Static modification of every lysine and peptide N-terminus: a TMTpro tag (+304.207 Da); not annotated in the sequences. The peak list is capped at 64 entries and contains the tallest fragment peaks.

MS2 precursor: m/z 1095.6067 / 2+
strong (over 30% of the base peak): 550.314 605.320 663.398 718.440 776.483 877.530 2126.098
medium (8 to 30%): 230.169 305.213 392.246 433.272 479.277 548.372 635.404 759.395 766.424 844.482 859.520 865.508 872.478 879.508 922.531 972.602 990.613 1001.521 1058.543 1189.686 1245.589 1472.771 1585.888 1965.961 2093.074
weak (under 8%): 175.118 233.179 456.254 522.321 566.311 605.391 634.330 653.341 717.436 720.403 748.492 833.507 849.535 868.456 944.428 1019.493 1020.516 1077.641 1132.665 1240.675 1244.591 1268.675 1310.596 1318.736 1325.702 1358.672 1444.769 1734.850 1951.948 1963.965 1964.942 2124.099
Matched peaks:
y2	548.372
y3	605.391
y4	718.440
y5	865.508
y6	922.531
y8	1132.665
y9	1189.686
y10	1318.736
y13	1585.888
b1	433.272
b3	605.320
b5	759.395
b6	872.478
b7	1001.521
b8	1058.543
b10	1268.675
b11	1325.702
b12	1472.771
a6	844.482
a10	1240.675
a12	1444.769
cleaved tag	305.213
Top candidate: QGDPGIEGPIGFP(ox)GPK
Confidence: 0.90
Mods: oxidation on P13
Chemical formula: C87[13C]14H158N20[15N]4O29
Error: +0.5 ppm
Bond coverage: 11 of 15
Source protein: Collagen alpha-2(VI) chain (Col6a2, Q02788)
Organism: Mus musculus
Measured neutral mass: 2189.199 Da

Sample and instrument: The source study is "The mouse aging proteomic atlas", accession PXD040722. The sample under study is from Mus musculus. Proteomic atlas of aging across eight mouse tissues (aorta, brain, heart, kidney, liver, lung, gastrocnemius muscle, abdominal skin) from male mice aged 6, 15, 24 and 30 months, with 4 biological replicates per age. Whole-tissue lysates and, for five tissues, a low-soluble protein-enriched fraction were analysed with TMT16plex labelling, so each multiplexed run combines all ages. The sample: strain: C57BL/6J; genotype: wild type; mixed in run: ages 6, 15, 24 and 30 months. Proteins were digested with trypsin. The instrument in this experiment was Orbitrap Fusion Lumos.